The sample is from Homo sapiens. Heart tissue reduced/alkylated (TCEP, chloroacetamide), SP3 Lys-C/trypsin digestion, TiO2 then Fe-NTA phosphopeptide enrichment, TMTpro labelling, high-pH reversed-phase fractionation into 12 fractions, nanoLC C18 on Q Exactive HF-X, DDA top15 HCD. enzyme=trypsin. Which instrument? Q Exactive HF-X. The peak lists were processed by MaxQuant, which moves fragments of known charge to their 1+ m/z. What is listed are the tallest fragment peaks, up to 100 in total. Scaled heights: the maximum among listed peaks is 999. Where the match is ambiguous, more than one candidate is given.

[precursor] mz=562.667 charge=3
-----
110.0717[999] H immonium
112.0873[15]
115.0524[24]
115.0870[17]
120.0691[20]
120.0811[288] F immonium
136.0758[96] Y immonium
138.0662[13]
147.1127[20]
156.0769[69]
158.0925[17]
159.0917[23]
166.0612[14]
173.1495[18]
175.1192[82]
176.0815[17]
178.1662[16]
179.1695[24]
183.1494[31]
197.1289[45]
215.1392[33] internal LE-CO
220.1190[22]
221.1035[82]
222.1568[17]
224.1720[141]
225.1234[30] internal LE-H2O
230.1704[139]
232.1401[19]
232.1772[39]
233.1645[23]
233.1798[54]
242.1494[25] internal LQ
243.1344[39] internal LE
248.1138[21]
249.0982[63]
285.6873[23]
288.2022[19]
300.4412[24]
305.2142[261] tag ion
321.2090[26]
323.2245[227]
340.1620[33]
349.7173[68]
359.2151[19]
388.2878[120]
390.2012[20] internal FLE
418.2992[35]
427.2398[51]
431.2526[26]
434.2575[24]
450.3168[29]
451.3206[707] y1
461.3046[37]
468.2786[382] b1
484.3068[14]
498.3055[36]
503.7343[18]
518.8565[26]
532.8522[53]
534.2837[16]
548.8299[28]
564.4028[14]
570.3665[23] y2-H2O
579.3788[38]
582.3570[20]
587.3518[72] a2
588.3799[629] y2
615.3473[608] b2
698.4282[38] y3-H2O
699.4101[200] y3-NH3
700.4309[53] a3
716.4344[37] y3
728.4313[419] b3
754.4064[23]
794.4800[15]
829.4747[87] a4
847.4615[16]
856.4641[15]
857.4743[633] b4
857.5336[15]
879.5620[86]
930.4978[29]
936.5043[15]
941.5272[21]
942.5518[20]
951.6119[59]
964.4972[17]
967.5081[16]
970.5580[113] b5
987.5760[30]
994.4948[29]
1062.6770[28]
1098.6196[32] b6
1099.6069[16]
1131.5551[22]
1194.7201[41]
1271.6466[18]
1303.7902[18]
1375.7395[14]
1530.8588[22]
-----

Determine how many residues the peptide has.
8 residues.

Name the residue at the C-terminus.
Lysine (K).

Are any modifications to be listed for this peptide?
Reportable modification: yes; a TMTpro tag on the N-terminus and a TMTpro tag on K8.

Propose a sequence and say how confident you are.
[TMTpro]-YFLELQHK[TMTpro]
Assignment confidence: almost certain

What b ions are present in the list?
b1, b2, b3, b4, b5 and b6.

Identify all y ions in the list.
y1, y2 and y3.

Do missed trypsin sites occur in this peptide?
No missed cleavages.